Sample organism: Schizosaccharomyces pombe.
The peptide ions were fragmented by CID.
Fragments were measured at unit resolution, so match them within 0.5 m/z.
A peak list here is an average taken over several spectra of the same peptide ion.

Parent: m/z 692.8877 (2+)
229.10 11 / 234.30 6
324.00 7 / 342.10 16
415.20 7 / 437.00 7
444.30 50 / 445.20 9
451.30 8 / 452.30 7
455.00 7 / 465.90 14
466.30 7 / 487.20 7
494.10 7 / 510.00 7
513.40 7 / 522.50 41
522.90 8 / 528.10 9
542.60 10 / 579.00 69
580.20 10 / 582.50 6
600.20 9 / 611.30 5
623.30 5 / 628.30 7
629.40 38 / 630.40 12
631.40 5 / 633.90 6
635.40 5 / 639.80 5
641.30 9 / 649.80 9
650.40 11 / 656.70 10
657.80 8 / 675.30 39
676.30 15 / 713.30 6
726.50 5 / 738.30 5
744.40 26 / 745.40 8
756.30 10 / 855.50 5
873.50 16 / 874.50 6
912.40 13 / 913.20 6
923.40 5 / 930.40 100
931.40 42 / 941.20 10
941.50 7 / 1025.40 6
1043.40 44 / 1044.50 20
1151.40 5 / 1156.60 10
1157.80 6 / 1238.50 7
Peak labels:
  444.30 y_4
  629.40 y_6
  744.40 y_7
  873.50 y_8
  930.40 y_9
  465.90 y_9 2+
  1043.40 y_10
  522.50 y_10 2+
  1156.60 y_11
  579.00 y_11 2+
  628.30 y_12 2+
  229.10 b_2
  342.10 b_3
  641.30 b_6
  756.30 b_7
  941.50 b_9
  611.30 y_6-H2O
  726.50 y_7-H2O
  855.50 y_8-H2O
  912.40 y_9-H2O
  324.00 b_3-H2O
  494.10 b_5-H2O
  623.30 b_6-H2O
  738.30 b_7-H2O
  923.40 b_9-H2O
  445.20 y_4 13C
  630.40 y_6 13C
  745.40 y_7 13C
  874.50 y_8 13C
  931.40 y_9 13C
  1044.50 y_10 13C
Candidates, best first:
1. EVILGEDGKPLSK: 99%
Formula: C61H105N15O21 | Monoisotopic mass: 1383.7609 Da | Protein match: Aspartate--tRNA ligase, cytoplasmic (dps1, O74407) | Protein positions: 22-34 | Organism: Schizosaccharomyces pombe | Order not shown by the fragments: G8-K9, P10-K13